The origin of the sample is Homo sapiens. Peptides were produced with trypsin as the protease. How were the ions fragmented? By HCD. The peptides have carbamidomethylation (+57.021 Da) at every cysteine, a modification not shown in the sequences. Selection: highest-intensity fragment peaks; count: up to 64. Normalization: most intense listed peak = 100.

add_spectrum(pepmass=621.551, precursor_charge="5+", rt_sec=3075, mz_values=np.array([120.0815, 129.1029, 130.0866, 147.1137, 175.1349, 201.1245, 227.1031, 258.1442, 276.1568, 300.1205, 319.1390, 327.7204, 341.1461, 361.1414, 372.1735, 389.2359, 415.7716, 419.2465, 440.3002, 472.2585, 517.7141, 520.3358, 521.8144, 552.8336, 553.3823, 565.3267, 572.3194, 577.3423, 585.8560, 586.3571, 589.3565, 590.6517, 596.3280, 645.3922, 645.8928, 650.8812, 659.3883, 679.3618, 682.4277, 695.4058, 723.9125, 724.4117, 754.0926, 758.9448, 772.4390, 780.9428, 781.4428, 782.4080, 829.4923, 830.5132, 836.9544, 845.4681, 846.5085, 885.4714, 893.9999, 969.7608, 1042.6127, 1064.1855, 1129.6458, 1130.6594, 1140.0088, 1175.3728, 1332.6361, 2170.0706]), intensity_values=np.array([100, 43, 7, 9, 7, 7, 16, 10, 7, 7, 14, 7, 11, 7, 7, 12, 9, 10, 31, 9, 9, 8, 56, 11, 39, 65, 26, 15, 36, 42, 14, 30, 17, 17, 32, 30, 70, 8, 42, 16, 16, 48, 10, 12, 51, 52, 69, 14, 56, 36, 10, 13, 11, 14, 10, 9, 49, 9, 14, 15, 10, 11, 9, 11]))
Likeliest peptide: GRLIIEFKVNFPENGFLSPDKLSLLEK
Reliability: 0.99
Monoisotopic mass: 3102.7118 Da
Explained intensity: 75%
Cleavages seen: 17 of 26
Protein: DnaJ homolog subfamily A member 1 (DNAJA1, P31689)
Location: 318-344
Species: Homo sapiens
Peak labels: 120.08: imm(F), 129.10: y1-H2O, 130.09: y1-NH3, 147.11: y1, 201.12: internal LS, 227.10: internal PE, 258.14: y2-H2O, 276.16: y2, 300.12: internal SPD, 319.14: internal NGF, 341.15: internal PEN, 389.24: y3, 415.77: y7²⁺, 440.30: b4, 521.81: y9²⁺, 553.38: b5, 565.33: y10²⁺, 572.32: b15³⁺, 577.34: b10-NH3²⁺, 585.86: b10²⁺, 586.36: b10²⁺ M+1, 589.36: y5, 596.33: y16³⁺, 650.88: b11-NH3²⁺, 659.39: b11²⁺, 682.43: b6, 695.41: y12²⁺, 723.91: y13²⁺, 772.44: b13²⁺, 780.94: y14²⁺, 781.44: y14²⁺ M+1, 829.49: b7, 836.95: y15-NH3²⁺, 845.47: y15²⁺, 885.47: y16-NH3²⁺, 894.00: y16²⁺, 1042.61: y9, 1129.65: y10